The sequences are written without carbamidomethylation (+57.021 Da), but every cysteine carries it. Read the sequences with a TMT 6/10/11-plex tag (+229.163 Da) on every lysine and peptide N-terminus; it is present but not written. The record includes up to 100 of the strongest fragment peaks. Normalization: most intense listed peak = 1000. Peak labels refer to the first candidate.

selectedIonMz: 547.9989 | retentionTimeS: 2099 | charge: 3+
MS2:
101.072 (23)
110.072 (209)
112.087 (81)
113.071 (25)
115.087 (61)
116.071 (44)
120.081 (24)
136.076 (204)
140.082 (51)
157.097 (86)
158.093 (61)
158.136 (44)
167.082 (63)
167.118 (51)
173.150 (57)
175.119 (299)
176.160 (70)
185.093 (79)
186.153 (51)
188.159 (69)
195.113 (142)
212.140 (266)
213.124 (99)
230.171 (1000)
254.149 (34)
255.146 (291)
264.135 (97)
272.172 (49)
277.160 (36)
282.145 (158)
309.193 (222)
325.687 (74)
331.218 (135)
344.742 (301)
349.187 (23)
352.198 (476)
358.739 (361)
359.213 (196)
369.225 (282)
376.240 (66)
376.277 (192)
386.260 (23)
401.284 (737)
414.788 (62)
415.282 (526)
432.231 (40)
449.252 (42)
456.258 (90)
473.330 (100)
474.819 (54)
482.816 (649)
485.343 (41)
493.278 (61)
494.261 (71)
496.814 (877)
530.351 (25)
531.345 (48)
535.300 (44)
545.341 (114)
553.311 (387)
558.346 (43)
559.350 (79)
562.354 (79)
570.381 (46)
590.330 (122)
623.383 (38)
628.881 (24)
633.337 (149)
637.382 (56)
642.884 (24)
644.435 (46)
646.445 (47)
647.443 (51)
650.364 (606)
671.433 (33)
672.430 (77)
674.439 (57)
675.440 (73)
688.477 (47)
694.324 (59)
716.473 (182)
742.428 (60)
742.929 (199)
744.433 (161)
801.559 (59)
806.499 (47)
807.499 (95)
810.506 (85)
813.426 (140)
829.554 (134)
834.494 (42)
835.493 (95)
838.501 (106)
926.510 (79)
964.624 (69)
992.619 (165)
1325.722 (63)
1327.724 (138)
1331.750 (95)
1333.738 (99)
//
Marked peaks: 175.119 y1 +R | 272.172 y2 +P | 369.225 y3 +P | 456.258 y4 +S | 553.311 y5 +P | 277.160 y5++ | 650.364 y6 +P | 325.687 y6++ | 813.426 y7 +Y | 926.510 y8 +L | 359.213 b1 +E | 716.473 b2 +K | 358.739 b2++ | 829.554 b3 +L | 415.282 b3++ | 992.619 b4 +Y | 496.814 b4++ | 545.341 b5++ +P | 637.382 b7++ +PS | 158.093 y1-NH3 | 255.146 y2-NH3 | 352.198 y3-NH3 | 535.300 y5-H2O | 633.337 y6-NH3 | 331.218 a1 | 688.477 a2 | 801.559 a3 | 964.624 a4 | 157.097 PS-CO internal | 167.082 PS-H2O internal | 167.118 PP-CO internal | 185.093 PS internal | 195.113 PP internal | 264.135 PPS-H2O internal | 282.145 PPS internal | 112.087 imm(R-NH3) | 136.076 imm(Y) | 230.171 intact tag
Suggested sequence: EKLYPPSPPR (secure)
Formula: C71[13C]8H126N16[15N]2O19
Precursor mass error: +5.7 ppm
Share of listed intensity explained: 57%
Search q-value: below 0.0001
Protein: Titin (Ttn, A2ASS6)
Protein positions: 15868-15877
Taxon: Mus musculus
Precursor neutral mass: 1640.975 Da

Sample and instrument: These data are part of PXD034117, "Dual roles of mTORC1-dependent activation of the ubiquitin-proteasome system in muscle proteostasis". The sample originates from Mus musculus. The sample: material: skeletal muscle. Protein digestion was performed with trypsin. Which instrument? Q Exactive HF.